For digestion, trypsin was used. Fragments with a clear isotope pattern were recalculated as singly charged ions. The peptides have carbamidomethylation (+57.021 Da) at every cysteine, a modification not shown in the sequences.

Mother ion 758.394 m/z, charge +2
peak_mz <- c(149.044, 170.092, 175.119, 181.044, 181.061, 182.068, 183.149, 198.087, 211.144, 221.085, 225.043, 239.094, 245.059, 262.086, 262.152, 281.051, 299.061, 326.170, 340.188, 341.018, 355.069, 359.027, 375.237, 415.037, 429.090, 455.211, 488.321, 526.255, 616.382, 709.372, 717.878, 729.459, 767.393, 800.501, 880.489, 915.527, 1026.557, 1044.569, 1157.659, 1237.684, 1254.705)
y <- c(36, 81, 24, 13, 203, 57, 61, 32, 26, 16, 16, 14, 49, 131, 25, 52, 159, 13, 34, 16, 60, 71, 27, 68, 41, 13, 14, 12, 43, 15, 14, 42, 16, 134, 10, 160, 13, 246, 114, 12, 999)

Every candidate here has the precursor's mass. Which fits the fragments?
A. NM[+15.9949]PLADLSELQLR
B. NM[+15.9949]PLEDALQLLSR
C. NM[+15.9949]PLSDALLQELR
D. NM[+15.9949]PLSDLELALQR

Answer: B

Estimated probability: 99%
Peaks accounted for: 175.119 [y1+], 262.152 [y2+], 375.237 [y3+], 488.321 [y4+], 616.382 [y5+], 729.459 [y6+], 800.501 [y7+], 915.527 [y8+], 1044.569 [y9+], 1157.659 [y10+], 1254.705 [y11+], 262.086 [b2+], 1026.557 [y9-H2O+], 1237.684 [y11-NH3+], 198.087 [b2-CH4SO+], 245.059 [b2-NH3+], 183.149 [int. PL-CO], 211.144 [int. PL], 340.188 [int. PLE], 455.211 [int. PLED], 526.255 [int. PLEDA]